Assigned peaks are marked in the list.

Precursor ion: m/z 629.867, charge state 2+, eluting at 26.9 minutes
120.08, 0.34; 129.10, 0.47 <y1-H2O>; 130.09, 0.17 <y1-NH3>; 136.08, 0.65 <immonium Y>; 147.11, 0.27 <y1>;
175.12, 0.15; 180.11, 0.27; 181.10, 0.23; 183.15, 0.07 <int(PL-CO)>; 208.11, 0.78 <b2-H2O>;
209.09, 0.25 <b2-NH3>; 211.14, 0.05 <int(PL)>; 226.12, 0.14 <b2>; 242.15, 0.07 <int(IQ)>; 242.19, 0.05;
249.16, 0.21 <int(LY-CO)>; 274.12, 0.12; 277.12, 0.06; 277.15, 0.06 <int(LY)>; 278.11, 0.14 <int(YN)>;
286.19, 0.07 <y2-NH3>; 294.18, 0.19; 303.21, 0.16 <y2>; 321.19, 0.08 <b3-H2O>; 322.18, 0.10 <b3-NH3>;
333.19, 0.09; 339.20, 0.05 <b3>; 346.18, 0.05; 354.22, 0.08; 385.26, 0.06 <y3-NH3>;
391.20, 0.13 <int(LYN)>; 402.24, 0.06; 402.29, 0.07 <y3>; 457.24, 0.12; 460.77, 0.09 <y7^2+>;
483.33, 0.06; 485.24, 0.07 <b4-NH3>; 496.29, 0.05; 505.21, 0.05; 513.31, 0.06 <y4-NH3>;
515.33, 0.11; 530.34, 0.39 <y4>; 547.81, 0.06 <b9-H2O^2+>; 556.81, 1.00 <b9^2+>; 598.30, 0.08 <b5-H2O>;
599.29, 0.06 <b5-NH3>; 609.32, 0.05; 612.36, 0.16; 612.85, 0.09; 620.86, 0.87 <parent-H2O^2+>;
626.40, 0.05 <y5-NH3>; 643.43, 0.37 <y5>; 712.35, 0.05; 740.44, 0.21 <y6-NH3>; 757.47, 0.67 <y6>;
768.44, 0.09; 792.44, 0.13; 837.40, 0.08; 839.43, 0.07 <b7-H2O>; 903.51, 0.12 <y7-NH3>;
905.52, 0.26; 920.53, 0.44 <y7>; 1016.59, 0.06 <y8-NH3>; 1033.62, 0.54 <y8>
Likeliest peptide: QPLYNIQVRK
Confidence: 99%
Theoretical neutral mass: 1257.7194 Da; Matched intensity: 76%; Cleavages seen: 8 of 9; Neutral mass: 1257.719 Da; Order not fixed by the main ion series: Q1-P2

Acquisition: Sample details: run type: standard. Fragmentation used: HCD. Material: synthetic peptides.